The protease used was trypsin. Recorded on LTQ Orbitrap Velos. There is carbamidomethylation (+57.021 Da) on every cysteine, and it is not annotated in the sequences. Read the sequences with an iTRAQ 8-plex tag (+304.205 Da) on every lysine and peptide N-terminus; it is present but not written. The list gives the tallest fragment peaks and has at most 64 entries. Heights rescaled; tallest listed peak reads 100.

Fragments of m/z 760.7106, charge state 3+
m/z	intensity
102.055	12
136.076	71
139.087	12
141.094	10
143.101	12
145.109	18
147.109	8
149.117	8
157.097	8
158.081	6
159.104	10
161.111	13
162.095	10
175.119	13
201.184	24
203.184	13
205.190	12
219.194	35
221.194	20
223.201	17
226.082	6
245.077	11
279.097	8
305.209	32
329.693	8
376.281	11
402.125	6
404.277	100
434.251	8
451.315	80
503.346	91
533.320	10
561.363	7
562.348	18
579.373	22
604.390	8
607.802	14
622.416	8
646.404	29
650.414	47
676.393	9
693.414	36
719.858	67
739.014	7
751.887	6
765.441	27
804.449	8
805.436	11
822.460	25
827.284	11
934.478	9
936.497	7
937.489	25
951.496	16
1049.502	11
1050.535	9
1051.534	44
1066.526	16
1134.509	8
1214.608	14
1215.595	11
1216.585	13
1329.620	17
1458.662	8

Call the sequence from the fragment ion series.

Taking the precursor at m/z 760.7106 with its charge of 3+, we get a neutral mass of 2279.110 Da.

Series: y; read from: C-terminus; start: water plus a proton (19.018):
y1 451.315: +432.297 = K(+304.21)
y2 579.373: +128.058 = Q
y3 693.414: +114.041 = N
y5 951.496: +258.082 = a mass that would fit E + E
y6 1066.526: +115.030 = D
Taking the last y ion from MH+ leaves 1213.59 = an unread stretch

b ladder (N-terminus first), start = proton (1.007):
b1 404.277: +403.270 = V with the terminal +304.21
b2 503.346: +99.069 = V
b3 650.414: +147.068 = F
b4 765.441: +115.027 = a mass that would fit D
b5 822.460: +57.019 = G
b6 937.489: +115.029 = D
b7 1051.534: +114.045 = N
b9 1329.620: +278.086 = a mass that would fit D + Y, or M + M(+15.99)
b10 1458.662: +129.042 = E

Between the cleavages of b 1051.534 and y 1066.526, by the precursor mass: 163.06 = Y
Between the cleavages of b 1458.662 and y 693.414, by the precursor mass: 129.05 = E

Reading, N- to C-terminus: VVF[115.027 Da]GDNYDEENQK (unresolved stretches are given as masses).

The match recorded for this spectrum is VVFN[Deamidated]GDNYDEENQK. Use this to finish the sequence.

N[Deamidated] accounts for the 115.027 gap (calc. 115.027).
Its calculated mass is 2279.117 Da, and the precursor gives 2279.110.

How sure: secure, 98%
Fragment matches: b1 (404.277); b2 (503.346); y1 (451.315); imm(Y) (136.076); b3 (650.414); b7 (1051.534); y3 (693.414); tag ion (305.209); b4 (765.441); b6 (937.489); b5 (822.460); y2 (579.373); y2-NH3 (562.348); b9 (1329.620); y6 (1066.526); y5 (951.496); imm(E) (102.055); y6-NH3 (1049.502); DE internal (245.077); a1 (376.281); b5-NH3 (805.436); y3-NH3 (676.393); y5-NH3 (934.478); b10 (1458.662); b5-H2O (804.449); a3 (622.416); YD internal (279.097); y2-H2O (561.363); N[Deamidated]GDN internal (402.125)